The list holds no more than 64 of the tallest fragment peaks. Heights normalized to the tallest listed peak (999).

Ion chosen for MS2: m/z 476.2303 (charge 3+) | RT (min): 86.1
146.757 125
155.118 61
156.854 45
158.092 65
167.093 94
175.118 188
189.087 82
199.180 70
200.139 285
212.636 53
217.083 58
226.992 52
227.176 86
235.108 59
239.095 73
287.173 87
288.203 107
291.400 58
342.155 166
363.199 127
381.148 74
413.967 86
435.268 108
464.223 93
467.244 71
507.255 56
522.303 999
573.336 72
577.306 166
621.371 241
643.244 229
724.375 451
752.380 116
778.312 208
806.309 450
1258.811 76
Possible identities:
  FH[Carbamidomethyl]ADDYVSFLR, probability 40%
  [Carbamidomethyl]-FHADDYVSFLR, probability 35%
  none of these, probability 25%
Positional isomers that this scan does not fully resolve.
Observed mass: 1425.669 Da
Labelled peaks (best match): 175.12 y1, 288.20 y2, 435.27 y3, 522.30 y4, 621.37 y5, 342.16 b2, 643.24 b5, 806.31 b6, 158.09 y1-17, 778.31 a6, 235.11 int SF, 381.15 int H[Carbamidomethyl]AD

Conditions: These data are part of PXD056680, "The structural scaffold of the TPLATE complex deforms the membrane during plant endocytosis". The sample was prepared from Arabidopsis thaliana. The peptides come from proteins digested with trypsin.